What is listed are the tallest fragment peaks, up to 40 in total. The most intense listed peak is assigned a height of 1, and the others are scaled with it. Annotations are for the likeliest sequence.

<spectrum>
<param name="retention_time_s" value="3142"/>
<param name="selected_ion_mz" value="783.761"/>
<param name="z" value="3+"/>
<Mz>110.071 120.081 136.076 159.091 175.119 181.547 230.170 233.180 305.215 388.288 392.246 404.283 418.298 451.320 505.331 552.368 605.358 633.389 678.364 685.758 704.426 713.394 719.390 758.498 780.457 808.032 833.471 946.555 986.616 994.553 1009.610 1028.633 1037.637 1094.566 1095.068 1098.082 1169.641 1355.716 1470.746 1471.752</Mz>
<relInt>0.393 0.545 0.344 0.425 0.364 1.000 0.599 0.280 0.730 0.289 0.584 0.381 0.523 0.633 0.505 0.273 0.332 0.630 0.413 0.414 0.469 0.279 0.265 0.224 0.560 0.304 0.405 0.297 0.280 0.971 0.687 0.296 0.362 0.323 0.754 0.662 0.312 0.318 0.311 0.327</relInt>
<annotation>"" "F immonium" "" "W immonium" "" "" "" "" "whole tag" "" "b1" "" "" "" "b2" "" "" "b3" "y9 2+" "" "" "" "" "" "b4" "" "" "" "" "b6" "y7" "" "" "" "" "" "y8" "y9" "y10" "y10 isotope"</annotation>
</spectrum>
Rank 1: [+304.2071]-SIQFVDWC[+57.0215]PTGFK[+304.2071]VG, 99%
PTMs: a TMTpro tag on the N-terminus, carbamidomethylation on C8 and a TMTpro tag on K13 | Chemical formula: C97[13C]14H167N21[15N]4O28S | Calculated monoisotopic mass: 2348.2484 Da | Explained intensity: 41% | Cleavages seen: 8 of 14 | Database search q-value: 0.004 | Neutral mass: 2348.261 Da

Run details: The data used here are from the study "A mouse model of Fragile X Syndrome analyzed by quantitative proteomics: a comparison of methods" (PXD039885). Source organism: Mus musculus. The study compares seven quantitative proteomics strategies (label-free DDA, BoxCar, DIA, and several TMTpro methods including MS2, SPS-MS3, real-time search and complementary ion quantification) on cerebellum from wild type and Fmr1 knockout mice, a model of Fragile X Syndrome. Four biological replicates per genotype, each pooled from three mice, were prepared. In TMT runs all samples of both genotypes are multiplexed in one run. Sample details: material: cerebellum; tmt mix: wild type and Fmr1 knockout. Digested with trypsin. Acquisition details: instrument Orbitrap Eclipse, fragmentation HCD.